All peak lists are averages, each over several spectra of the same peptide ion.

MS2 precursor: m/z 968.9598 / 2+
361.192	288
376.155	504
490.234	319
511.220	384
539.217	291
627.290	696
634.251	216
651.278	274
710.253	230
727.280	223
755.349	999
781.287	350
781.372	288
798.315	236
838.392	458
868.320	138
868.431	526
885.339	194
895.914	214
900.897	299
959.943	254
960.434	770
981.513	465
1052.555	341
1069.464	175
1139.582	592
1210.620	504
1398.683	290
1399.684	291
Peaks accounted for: y2 361.192, y3 490.234, y4 627.290, y5 755.349, y6 868.431, y7 981.513, y8 1052.555, y9 1139.582, y10 1210.620, y12 1398.683, y13^2+ 781.372, y14^2+ 838.392, b3 376.155, b4 539.217, b6 727.280, b7 798.315, b8 885.339, b10 1069.464, b6-NH3 710.253, b7-NH3 781.287, b8-NH3 868.320, a4 511.220, parent-H2O^2+ 959.943, parent-NH3^2+ 960.434, y12 isotope 1399.684
Suggested sequence: FNNYGMASALIQHEWR (high, 99%)
Elemental formula: C87H125N25O24S; Intensity explained: 91%; Bonds covered: 12 of 15; Residues whose order the peaks leave open: F1-N2, G5-M6, W15-R16

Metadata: The sample originates from Zea mays. The experiment used CID for fragmentation.